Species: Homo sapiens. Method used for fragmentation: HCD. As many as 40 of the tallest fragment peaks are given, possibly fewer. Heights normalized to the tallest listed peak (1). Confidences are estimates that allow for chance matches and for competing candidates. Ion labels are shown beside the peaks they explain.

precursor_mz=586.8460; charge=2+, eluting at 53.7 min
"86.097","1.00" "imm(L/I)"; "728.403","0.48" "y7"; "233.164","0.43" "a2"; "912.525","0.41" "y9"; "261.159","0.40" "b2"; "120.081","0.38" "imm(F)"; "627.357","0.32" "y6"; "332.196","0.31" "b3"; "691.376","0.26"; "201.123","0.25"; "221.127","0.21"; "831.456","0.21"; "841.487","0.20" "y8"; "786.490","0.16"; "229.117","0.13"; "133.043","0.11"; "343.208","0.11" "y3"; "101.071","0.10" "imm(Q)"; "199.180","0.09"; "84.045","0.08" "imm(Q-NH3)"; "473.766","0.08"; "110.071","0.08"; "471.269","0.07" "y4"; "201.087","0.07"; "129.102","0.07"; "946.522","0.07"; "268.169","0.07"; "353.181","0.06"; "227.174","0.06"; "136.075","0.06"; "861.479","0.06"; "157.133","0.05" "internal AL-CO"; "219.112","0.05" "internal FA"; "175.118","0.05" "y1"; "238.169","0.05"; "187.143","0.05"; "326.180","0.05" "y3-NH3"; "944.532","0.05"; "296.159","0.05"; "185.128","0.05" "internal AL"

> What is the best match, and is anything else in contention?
{"LFALTGVQPAR": "very high, 99%"}